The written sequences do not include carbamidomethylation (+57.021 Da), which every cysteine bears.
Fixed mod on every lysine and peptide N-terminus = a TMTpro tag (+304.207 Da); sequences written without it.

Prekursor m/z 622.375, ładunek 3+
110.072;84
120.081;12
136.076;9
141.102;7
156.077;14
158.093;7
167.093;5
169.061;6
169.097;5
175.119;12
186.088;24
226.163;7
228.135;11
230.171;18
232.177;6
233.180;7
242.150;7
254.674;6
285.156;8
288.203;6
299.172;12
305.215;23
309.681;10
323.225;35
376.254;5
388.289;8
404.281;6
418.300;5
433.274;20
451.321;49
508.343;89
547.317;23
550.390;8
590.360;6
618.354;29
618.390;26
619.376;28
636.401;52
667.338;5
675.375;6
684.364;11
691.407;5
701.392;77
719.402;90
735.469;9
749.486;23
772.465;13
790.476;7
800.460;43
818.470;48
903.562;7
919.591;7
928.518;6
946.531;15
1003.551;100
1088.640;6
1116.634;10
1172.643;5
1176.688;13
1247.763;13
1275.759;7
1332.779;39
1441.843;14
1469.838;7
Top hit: QNATVQGLIQGK
Probability: 99%
Modifications: only the fixed ones
Formula: C69[13C]14H143N19[15N]4O24
Calculated mass: 1864.1027 Da
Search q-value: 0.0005
Precursor neutral mass: 1864.103 Da
Assignments: int. NA-CO = 158.093; int. NA = 186.088; y1^2 = 226.163; int. VQ = 228.135; int. IQ = 242.150; y2^2 = 254.674; int. VQG = 285.156; int. QGL = 299.172; cleaved tag = 305.215; b1 = 433.274; y1 = 451.321; y2 = 508.343; b2 = 547.317; a3 = 590.360; b3 = 618.354; y3-H2O = 618.390; y3-NH3 = 619.376; y3 = 636.401; a4 = 691.407; b4-H2O = 701.392; b4 = 719.402; y4 = 749.486; a5 = 790.476; b5-H2O = 800.460; b5 = 818.470; y6 = 919.591; b6-H2O = 928.518; b6 = 946.531; b7 = 1003.551; a8 = 1088.640; b8 = 1116.634; y9 = 1247.763

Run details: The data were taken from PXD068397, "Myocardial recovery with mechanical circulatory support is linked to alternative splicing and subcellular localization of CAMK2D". Sample origin: Homo sapiens. Peptides were generated by digestion with trypsin. Instrument used: Q Exactive HF-X. The software merged each recognised isotope cluster into one peak at charge 1.